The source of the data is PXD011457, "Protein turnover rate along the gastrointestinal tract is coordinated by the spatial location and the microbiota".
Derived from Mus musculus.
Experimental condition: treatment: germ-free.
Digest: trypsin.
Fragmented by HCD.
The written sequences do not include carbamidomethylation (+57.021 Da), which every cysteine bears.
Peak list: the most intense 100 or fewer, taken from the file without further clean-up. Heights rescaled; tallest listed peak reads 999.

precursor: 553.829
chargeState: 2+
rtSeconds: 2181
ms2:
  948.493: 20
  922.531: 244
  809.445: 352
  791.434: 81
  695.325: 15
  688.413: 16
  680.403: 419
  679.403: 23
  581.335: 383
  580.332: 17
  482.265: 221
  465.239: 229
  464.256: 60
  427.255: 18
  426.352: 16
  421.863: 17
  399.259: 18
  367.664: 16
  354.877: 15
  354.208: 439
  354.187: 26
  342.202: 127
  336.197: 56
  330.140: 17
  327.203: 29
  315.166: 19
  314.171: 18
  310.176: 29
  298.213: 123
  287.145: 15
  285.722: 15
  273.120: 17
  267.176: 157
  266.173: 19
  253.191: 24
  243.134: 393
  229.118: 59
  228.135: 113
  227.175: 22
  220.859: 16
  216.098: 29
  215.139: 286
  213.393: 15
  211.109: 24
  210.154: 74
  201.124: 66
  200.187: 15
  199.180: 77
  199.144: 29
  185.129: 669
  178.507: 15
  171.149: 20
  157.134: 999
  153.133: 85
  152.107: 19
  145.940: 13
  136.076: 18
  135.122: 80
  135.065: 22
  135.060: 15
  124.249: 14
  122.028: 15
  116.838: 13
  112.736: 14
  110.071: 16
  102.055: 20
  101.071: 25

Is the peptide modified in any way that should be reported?
Yes, it is modified: a heavy SILAC label on K11.

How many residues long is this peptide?
Peptide length = 11 residues.

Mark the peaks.
153.133	y1 +K(+6.02)
210.154	y2 +G
267.176	y3 +G
354.208	y4 +S
482.265	y5 +Q
581.335	y6 +V
680.403	y7 +V
809.445	y8 +E
922.531	y9 +L
185.129	b2 +AL
298.213	b3 +L
427.255	b4 +E
135.122	y1-H2O
336.197	y4-H2O
464.256	y5-H2O
465.239	y5-NH3
791.434	y8-H2O
157.134	a2
399.259	a4
171.149	internal-VV-CO
199.144	internal-VV
199.180	internal-LL-CO
201.124	internal-EV-CO
211.109	internal-EV-H2O
215.139	internal-LE-CO
216.098	internal-QS
227.175	internal-LL
228.135	internal-VQ
229.118	internal-EV
243.134	internal-LE
273.120	internal-QSG
315.166	internal-VQS
327.203	internal-VVQ
330.140	internal-QSGG
342.202	internal-LEV
101.071	imm. Q
102.055	imm. E

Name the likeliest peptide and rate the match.
ALLEVVQSGGK(+6.02)
Conf.: 99%